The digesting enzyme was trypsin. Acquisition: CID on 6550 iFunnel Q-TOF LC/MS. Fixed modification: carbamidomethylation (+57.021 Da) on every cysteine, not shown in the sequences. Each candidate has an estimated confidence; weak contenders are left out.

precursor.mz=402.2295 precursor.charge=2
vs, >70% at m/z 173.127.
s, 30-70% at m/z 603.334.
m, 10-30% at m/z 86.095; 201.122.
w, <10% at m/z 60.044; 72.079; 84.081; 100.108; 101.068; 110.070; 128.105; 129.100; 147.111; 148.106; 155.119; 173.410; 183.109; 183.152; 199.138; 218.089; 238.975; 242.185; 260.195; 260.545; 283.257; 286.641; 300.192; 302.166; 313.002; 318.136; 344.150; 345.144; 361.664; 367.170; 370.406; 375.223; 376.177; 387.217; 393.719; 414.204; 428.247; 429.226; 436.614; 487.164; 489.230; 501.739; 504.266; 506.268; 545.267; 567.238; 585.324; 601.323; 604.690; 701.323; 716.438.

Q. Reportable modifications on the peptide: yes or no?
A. Modifications to report: none.

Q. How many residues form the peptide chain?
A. Residue count: 7.

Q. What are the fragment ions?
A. 60.04 -> a1, 72.08 -> imm(V), 84.08 -> imm(K-NH3), 86.10 -> imm(L/I), 129.10 -> y1-H2O, 147.11 -> y1, 173.13 -> a2, 183.11 -> b2-H2O, 201.12 -> b2, 242.19 -> y2-H2O, 260.20 -> y2, 300.19 -> b3, 302.17 -> y5++, 375.22 -> y3, 393.72 -> parent-NH3++, 429.23 -> b4, 504.27 -> y4, 585.32 -> y5-H2O, 603.33 -> y5

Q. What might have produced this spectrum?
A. SIVEDLK - 0.95

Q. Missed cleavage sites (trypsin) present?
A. None were missed.

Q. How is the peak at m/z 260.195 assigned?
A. The peak at m/z 260.195 is y2: the last 2 residues (LK), charge 1+.

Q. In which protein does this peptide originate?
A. Guanine nucleotide-binding protein subunit beta-like protein (L484_017402, W9R532, Morus notabilis), residues 269 to 275; it is shared, with other genes numbering 1.

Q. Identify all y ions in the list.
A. y1, y2, y3, y4 and y5.